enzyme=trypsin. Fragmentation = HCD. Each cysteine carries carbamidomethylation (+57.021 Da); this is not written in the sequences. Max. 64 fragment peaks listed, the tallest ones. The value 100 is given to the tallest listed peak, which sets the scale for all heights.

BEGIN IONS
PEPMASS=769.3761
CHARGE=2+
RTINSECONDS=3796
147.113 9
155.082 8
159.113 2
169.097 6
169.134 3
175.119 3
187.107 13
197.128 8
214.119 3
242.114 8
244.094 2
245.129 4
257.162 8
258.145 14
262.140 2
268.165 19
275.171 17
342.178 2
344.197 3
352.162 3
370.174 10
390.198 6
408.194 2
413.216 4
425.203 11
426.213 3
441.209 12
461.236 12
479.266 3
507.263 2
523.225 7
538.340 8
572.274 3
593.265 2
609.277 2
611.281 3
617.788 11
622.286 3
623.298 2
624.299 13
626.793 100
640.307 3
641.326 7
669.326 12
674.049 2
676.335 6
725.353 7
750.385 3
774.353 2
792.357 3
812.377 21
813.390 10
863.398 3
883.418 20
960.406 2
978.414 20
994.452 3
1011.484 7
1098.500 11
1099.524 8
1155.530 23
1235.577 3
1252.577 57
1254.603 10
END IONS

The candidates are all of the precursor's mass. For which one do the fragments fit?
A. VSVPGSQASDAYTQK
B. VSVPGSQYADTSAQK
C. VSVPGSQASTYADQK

VSVPGSQASTYADQK, listed as C.

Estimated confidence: high, 99%
Peaks accounted for:
- y1, 147.113
- int(PG), 155.082
- a2, 159.113
- b2-H2O, 169.097
- int(VP-CO), 169.134
- b2, 187.107
- int(VP), 197.128
- int(PGS), 242.114
- int(DQ), 244.094
- y2-H2O, 257.162
- y2-NH3, 258.145
- b3-H2O, 268.165
- y2, 275.171
- int(PGSQ), 370.174
- y3, 390.198
- int(PGSQA), 441.209
- y4, 461.236
- y12-H2O²⁺, 617.788
- y5, 624.299
- y12²⁺, 626.793
- y13²⁺, 676.335
- y6, 725.353
- y7, 812.377
- y8, 883.418
- y9-NH3, 994.452
- y9, 1011.484
- y10, 1098.500
- y11, 1155.530
- y12, 1252.577